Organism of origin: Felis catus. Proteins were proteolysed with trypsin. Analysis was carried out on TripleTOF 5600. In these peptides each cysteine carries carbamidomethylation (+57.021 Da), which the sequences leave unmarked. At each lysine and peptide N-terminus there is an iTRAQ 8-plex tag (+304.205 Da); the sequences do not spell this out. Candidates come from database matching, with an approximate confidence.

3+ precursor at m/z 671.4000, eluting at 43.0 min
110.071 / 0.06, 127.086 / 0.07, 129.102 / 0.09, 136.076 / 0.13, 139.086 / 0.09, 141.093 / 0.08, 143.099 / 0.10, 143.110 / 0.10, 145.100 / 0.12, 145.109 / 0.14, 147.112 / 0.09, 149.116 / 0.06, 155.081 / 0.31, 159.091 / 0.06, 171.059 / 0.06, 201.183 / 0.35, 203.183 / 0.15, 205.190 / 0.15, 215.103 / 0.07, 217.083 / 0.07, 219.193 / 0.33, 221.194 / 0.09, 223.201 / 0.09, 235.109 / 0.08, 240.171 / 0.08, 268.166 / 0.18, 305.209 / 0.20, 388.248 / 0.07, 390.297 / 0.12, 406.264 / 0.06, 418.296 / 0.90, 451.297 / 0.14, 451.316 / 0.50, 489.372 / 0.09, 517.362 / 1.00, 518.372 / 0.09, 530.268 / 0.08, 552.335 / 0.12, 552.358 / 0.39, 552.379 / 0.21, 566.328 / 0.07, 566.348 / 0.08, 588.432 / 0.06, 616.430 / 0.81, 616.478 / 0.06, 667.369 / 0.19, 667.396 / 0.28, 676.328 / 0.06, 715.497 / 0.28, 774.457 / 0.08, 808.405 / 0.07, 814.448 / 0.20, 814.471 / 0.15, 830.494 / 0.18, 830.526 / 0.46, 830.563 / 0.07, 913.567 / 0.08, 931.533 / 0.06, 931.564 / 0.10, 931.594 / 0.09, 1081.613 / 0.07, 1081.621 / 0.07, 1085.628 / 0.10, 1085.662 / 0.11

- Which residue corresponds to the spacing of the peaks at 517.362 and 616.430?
  The gap equals 99.068 and corresponds to valine (V), which has a residue mass of 99.068.

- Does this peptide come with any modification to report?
  The answer is no.

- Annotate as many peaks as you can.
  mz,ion
451.32,y1
552.36,y2
667.40,y3
814.47,y4
1081.62,y7
418.30,b1
517.36,b2
616.43,b3
715.50,b4
830.53,b5
931.56,b6
1085.66,b8
913.57,b6-H2O
390.30,a1
489.37,a2
588.43,a3
127.09,internal-PG-CO
155.08,internal-PG
215.10,internal-VD
217.08,internal-DT
268.17,internal-PGL
305.21,tag ion

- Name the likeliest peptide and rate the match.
  LVVVDTPGLFDTK
Estimated confidence: 99%

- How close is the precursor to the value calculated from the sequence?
  Referenced to the computed m/z of 671.4011, the error is -1.7 ppm.